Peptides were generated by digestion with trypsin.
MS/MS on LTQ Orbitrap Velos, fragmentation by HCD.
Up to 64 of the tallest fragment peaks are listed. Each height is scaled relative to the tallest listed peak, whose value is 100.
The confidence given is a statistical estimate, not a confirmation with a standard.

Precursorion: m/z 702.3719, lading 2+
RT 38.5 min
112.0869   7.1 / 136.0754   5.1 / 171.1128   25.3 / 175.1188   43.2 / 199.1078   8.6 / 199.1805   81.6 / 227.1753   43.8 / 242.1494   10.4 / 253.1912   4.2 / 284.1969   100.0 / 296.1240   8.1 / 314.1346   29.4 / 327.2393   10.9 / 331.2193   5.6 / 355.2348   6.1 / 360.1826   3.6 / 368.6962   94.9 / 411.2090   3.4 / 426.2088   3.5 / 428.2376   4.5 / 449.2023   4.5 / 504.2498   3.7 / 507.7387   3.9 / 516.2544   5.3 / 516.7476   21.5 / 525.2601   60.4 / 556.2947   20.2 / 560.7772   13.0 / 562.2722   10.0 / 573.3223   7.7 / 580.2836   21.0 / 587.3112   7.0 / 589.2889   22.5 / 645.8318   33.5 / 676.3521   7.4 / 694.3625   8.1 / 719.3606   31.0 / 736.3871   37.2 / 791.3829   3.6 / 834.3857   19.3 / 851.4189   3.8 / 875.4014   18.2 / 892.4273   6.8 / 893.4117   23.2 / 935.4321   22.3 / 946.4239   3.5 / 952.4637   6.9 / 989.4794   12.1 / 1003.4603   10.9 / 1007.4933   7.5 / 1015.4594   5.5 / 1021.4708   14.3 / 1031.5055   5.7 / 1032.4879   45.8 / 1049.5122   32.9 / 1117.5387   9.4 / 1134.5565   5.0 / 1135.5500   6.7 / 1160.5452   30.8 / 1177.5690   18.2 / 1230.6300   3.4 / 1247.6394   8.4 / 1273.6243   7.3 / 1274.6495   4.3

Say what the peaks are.
175.1188	y1 +R
331.2193	y2 +R
573.3223	y5 +GAN
736.3871	y6 +Y
368.6962	y6^2+
851.4189	y7 +D
426.2088	y7^2+
952.4637	y8 +T
1049.5122	y9 +P
525.2601	y9^2+
560.7772	y10^2+ +A
1177.5690	y11 +G
589.2889	y11^2+
645.8318	y12^2+ +L
227.1753	b2 +IL
284.1969	b3 +G
355.2348	b4 +A
428.2376	y3-NH3
556.2947	y5-NH3
719.3606	y6-NH3
360.1826	y6-NH3^2+
834.3857	y7-NH3
935.4321	y8-NH3
1031.5055	y9-H2O
1032.4879	y9-NH3
516.2544	y9-H2O^2+
516.7476	y9-NH3^2+
1160.5452	y11-NH3
580.2836	y11-H2O^2+
1273.6243	y12-NH3
199.1805	a2
327.2393	a4
171.1128	int LG
199.1078	int PT
242.1494	int LGA
296.1240	int PTD-H2O
314.1346	int PTD
112.0869	imm(R-NH3)
136.0754	imm(Y)

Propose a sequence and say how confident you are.
  ILGAPTDYGANRR [99%]

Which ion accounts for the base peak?
What appears at m/z 284.1969 is b3, namely the first 3 residues (ILG), charge 1+.